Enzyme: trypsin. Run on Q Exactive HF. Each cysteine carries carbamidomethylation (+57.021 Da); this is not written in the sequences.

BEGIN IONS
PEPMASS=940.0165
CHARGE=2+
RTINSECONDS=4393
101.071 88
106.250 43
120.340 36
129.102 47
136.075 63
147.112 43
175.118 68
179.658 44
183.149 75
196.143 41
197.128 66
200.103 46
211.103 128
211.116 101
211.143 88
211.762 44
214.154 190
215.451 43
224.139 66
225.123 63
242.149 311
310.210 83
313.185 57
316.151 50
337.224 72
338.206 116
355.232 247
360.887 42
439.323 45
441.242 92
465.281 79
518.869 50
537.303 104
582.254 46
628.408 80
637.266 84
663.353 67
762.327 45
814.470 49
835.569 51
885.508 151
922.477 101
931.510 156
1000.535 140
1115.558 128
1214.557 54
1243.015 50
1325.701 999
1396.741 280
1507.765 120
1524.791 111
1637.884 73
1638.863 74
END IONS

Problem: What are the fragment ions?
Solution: 175.118 -> y1, 628.408 -> y5, 814.470 -> y7, 885.508 -> y8, 1000.535 -> y9, 1115.558 -> y10, 1325.701 -> y12, 663.353 -> y12++, 1396.741 -> y13, 1524.791 -> y14, 1637.884 -> y15, 242.149 -> b2, 355.232 -> b3, 1507.765 -> y14-NH3, 224.139 -> b2-H2O, 225.123 -> b2-NH3, 337.224 -> b3-H2O, 338.206 -> b3-NH3, 465.281 -> b4-H2O, 537.303 -> b5-NH3, 101.071 -> a1, 214.154 -> a2, 931.510 -> p-NH3++, 183.149 -> int(PI-CO), 200.103 -> int(QA), 211.143 -> int(PI), 313.185 -> int(IQA)

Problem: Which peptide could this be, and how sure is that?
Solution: {"QLIQAPIDDAGEILQVR": "firm"}

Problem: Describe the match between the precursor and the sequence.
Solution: Theory gives m/z 940.0178; the error is then -1.4 ppm.

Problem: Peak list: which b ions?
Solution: b2 and b3.